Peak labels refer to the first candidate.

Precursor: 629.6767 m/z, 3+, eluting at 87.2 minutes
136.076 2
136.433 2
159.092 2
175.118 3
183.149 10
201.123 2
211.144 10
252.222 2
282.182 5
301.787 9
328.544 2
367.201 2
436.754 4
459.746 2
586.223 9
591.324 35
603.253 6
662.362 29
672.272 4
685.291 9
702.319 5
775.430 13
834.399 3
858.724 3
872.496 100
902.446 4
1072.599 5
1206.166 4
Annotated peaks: y1 at 175.12, y5 at 591.32, y6 at 662.36, y8 at 872.50, y8++ at 436.75, y10 at 1072.60, b6 at 603.25, b7 at 702.32, b9 at 902.45, b6-NH3 at 586.22, b7-NH3 at 685.29, internal LP-CO at 183.15, internal LS at 201.12, internal LP at 211.14, internal PLA at 282.18
ID: GNM[Oxidation]GNIVLSLPLAPTAFR (0.90)
Modifications: oxidation on M3; Calculated mass: 1886.0084 Da; Matched intensity: 82%; Cleavages seen: 8 of 17; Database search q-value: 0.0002; Source protein: Uncharacterized protein (SMACR_06580, A0A8S8ZPQ5); Residues: 477-494

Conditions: The sample derives from Sordaria macrospora. Sample details: strain: R19027 (wild type); genotype: wild type; genome: PRJNA391581; material: mycelium; time: 7 days; medium: BMM liquid medium; method: trypsin digestion, pH 8. Enzyme used for proteolysis: trypsin.